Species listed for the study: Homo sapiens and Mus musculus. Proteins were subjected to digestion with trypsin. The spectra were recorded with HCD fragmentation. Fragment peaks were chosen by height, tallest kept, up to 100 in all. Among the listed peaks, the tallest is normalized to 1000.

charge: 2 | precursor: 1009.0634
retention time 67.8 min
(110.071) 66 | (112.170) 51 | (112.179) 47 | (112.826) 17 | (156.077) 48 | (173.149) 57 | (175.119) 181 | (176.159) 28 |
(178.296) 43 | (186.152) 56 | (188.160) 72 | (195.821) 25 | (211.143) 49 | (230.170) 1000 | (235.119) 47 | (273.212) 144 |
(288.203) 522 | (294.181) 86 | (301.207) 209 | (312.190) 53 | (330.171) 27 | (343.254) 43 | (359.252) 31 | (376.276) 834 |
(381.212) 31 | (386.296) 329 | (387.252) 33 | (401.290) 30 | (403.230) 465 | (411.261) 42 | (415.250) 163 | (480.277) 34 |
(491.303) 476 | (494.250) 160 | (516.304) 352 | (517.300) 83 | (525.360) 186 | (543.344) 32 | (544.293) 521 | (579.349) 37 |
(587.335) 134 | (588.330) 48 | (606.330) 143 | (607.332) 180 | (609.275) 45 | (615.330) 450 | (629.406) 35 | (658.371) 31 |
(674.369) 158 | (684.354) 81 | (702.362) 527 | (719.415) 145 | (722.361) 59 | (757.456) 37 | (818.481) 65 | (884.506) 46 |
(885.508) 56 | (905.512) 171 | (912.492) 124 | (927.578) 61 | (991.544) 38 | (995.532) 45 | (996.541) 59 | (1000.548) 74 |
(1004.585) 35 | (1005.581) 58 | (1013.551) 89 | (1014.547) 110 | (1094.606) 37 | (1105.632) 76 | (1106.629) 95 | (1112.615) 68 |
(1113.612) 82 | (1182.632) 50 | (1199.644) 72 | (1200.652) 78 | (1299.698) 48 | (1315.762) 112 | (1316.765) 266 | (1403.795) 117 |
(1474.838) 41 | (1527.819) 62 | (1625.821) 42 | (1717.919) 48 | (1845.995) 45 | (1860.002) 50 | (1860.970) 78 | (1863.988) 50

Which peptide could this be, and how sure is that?
[TMT6plex]-ANEASPLTVSVIDDK[TMT6plex]
Assignment confidence: confident, 99%

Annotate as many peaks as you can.
211.143 is int PL, 230.170 is tag ion, 273.212 is a1+, 294.181 is int PLT-H2O, 301.207 is b1+, 312.190 is int PLT, 359.252 is y1-NH3+, 376.276 is y1+, 387.252 is a2+, 411.261 is int PLTV, 415.250 is b2+, 491.303 is y2+, 544.293 is b3+, 587.335 is a4+, 606.330 is y3+, 615.330 is b4+, 674.369 is a5+, 684.354 is b5-H2O+, 702.362 is b5+, 719.415 is y4+, 818.481 is y5+, 884.506 is a7+, 905.512 is y6+, 912.492 is b7+, 995.532 is b8-H2O+, 1000.548 is precursor-NH3++, 1004.585 is y7+, 1013.551 is b8+, 1014.547 is b8+ M+1, 1094.606 is b9-H2O+, 1105.632 is y8+, 1106.629 is y8+ M+1, 1112.615 is b9+, 1113.612 is b9+ M+1, 1199.644 is b10+, 1200.652 is b10+ M+1, 1315.762 is y10+

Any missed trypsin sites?
None were missed.